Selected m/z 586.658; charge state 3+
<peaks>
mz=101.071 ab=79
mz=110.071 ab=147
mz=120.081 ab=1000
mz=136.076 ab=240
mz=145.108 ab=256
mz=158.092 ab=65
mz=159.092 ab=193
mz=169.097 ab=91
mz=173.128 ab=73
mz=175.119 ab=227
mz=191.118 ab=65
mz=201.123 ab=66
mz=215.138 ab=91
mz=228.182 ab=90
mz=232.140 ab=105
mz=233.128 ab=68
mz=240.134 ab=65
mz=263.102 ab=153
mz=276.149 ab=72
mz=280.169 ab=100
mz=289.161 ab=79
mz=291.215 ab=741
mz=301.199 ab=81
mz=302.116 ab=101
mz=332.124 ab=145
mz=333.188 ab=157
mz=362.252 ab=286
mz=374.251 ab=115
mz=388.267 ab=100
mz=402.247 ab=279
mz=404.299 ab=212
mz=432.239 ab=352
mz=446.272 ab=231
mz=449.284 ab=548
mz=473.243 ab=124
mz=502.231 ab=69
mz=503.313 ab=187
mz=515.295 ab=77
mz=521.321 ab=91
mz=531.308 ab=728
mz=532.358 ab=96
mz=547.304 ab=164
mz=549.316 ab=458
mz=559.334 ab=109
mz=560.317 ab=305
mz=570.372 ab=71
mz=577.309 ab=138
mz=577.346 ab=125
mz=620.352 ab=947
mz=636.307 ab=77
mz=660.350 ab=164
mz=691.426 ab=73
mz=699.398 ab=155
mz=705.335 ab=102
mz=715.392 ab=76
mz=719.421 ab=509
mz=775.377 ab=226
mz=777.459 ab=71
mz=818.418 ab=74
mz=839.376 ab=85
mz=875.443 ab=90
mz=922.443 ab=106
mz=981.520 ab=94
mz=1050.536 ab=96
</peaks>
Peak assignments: 101.071 immonium Q, 120.081 immonium F, 145.108 tag ion, 173.128 SI-CO internal, 201.123 SI internal, 263.102 FD internal, 280.169 y4-H2O++, 289.161 b2, 291.215 y1, 362.252 y2, 374.251 a3, 402.247 b3, 449.284 y3, 521.321 a4, 531.308 b4-H2O, 549.316 b4, 559.334 y4-H2O, 560.317 y4-NH3, 577.346 y4, 620.352 b5, 691.426 a6, 719.421 b6, 777.459 y6, 981.520 b8, 1050.536 b9-H2O
Top hit: (+144.10)-GSIFAVFDSIQSAK(+144.10)
Reliability: secure, 99%
Close rivals: none in contention
Mods: an iTRAQ 4-plex tag on the N-terminus and an iTRAQ 4-plex tag on K14
Explained intensity: 60%
Bonds covered: 10 of 13
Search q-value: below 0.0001
Protein: Lupus La protein homolog (Ssb, P32067)
Residues: 152-165
Precursor neutral mass: 1756.952 Da
Residues whose order the peaks leave open: G1-S2, F7-D8, S9-I10

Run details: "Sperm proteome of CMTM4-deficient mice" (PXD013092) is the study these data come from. This sample is of Mus musculus origin. The sample: material: sperm; itraq mix: Cmtm4 knockout and wild type. Proteins were proteolysed with trypsin. Measurements were performed with Q Exactive as the instrument.